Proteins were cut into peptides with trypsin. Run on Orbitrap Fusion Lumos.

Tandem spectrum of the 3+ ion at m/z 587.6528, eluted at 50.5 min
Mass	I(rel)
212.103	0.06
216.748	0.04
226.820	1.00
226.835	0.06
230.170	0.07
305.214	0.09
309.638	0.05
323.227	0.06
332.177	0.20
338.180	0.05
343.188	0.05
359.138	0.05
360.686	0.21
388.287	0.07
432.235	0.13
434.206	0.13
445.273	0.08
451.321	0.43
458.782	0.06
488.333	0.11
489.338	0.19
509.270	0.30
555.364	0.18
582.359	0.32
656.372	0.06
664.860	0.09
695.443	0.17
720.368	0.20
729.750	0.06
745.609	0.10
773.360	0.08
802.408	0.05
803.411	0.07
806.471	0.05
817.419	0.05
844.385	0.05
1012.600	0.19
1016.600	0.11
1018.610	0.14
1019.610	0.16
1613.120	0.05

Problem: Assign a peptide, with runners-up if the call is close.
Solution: [TMTpro]-GM[Oxidation]PGGM[Oxidation]AQLMK[TMTpro]
Confidence in the match: fairly high

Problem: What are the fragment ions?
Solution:
int PGG	212.103
intact tag	305.214
int M[Oxidation]PGG	359.138
b2-64	445.273
y1	451.321
b2	509.270
y2	582.359
b5-64	656.372
y3	695.443
b5	720.368
y4-17	806.471

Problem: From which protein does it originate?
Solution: Nucleoid-associated protein Bd3732 (Bd3732, Q6MH31), residues 3 to 13.

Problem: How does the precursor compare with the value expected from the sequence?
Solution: From the calculated m/z, 587.6499, an error of +4.9 ppm follows.

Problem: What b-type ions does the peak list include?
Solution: b2 and b5.